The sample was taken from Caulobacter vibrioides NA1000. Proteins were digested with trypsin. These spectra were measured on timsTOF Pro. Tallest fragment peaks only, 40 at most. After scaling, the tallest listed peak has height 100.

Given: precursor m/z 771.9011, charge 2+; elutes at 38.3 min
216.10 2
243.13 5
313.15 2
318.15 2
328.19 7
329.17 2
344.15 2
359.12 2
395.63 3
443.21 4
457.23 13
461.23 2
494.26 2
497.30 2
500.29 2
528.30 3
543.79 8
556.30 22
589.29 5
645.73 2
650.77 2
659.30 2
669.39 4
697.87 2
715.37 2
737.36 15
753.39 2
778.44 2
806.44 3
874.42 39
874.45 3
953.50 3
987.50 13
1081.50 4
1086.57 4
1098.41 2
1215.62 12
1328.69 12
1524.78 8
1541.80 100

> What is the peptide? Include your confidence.
DVIEVLHFSGAEAR [0.99]

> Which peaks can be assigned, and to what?
- int(SGA), 216.10
- int(IE), 243.13
- b3, 328.19
- b4, 457.23
- y9++, 494.26
- a5, 528.30
- y10++, 543.79
- b5, 556.30
- b6, 669.39
- y7, 737.36
- a7, 778.44
- b7, 806.44
- y8, 874.42
- b8, 953.50
- y9, 987.50
- y10, 1086.57
- y11, 1215.62
- y12, 1328.69

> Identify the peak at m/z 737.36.
Ion y7 is the peak at m/z 737.36: the last 7 residues (FSGAEAR), charge 1+.

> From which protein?
Cell division protein FtsX (ftsX, A0A0H3C8Q6), residues 202 to 215.

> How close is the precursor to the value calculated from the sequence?
Calculated m/z: 771.8992; error: +2.5 ppm.

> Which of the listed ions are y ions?
y7, y8, y9, y10, y11 and y12.